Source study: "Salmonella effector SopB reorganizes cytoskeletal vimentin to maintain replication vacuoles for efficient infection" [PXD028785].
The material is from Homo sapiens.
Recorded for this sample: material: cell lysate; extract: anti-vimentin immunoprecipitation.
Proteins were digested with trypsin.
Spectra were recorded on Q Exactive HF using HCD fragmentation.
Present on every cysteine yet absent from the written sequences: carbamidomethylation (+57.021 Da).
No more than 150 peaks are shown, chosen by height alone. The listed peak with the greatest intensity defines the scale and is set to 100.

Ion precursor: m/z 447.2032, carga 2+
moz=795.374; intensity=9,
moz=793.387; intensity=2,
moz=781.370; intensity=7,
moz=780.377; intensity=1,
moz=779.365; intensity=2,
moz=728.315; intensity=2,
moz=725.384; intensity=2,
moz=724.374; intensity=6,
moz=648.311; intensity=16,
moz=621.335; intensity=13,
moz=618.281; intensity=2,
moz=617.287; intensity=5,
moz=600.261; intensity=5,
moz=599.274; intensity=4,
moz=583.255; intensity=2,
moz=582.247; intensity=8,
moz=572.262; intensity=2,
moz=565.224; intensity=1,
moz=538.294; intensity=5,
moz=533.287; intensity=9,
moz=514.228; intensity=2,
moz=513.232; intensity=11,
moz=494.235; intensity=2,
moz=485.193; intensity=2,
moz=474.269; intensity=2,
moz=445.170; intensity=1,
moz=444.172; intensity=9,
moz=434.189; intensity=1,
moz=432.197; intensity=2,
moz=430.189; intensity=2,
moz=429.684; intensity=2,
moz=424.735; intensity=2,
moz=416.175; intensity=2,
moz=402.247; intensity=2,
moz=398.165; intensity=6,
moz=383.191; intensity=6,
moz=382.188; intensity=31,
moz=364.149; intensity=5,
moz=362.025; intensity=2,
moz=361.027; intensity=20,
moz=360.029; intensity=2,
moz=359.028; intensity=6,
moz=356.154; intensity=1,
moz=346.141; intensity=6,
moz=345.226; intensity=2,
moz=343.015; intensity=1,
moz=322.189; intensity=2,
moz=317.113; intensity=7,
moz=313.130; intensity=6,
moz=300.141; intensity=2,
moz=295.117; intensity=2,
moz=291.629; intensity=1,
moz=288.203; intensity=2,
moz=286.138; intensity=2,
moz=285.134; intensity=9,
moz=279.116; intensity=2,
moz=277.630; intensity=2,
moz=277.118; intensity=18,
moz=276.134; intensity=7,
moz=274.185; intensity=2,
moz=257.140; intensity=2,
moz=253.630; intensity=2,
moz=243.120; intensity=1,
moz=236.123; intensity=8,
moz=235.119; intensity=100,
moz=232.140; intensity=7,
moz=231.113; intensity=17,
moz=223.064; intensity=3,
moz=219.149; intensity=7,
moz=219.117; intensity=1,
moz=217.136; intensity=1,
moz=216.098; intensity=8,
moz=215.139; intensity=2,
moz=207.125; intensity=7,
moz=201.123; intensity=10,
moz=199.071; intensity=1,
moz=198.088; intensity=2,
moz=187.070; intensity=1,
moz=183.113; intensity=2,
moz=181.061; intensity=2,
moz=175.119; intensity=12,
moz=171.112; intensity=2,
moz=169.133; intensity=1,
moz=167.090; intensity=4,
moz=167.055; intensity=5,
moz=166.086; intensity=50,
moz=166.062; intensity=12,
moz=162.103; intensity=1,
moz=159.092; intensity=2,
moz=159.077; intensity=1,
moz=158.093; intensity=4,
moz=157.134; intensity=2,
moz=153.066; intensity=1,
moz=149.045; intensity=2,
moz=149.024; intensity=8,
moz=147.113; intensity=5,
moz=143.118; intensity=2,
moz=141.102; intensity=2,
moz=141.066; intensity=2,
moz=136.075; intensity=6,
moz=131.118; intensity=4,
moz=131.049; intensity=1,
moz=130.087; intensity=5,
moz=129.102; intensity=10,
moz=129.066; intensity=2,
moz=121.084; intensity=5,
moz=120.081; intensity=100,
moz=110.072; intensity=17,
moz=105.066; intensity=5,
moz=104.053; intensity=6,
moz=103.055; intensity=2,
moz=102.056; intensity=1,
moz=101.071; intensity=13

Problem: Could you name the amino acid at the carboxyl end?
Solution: F = phenylalanine.

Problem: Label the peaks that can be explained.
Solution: 120.081 F immonium, 235.119 b2, 166.086 y1, 382.188 b3, 277.118 y2-NH3, 110.072 H immonium, 101.071 Q immonium, 513.232 b4, 285.134 HF internal, 582.247 b5-H2O, 236.123 b2+i, 216.098 SQ internal, 207.125 a2, 276.134 y2-H2O, 104.053 M immonium, 383.191 b3+i, 121.084 F immonium+i, 600.261 b5, 364.149 y3-NH3, 167.090 y1+i, 416.175 HFM internal, 257.140 HF-CO internal, 279.116 FM internal, 286.138 HF internal+i, 728.315 b6, 572.262 a5, 583.255 b5-H2O+i, 198.088 SQ-H2O internal, 291.629 b5-H2O²⁺, 356.154 b6-NH3²⁺

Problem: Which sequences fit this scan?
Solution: PHFMSQF
Probability correct: 95%

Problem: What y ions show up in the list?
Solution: y1.

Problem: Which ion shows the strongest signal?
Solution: Peak m/z 120.081 -> F immonium: the immonium ion of phenylalanine.

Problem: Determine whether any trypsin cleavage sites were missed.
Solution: None present.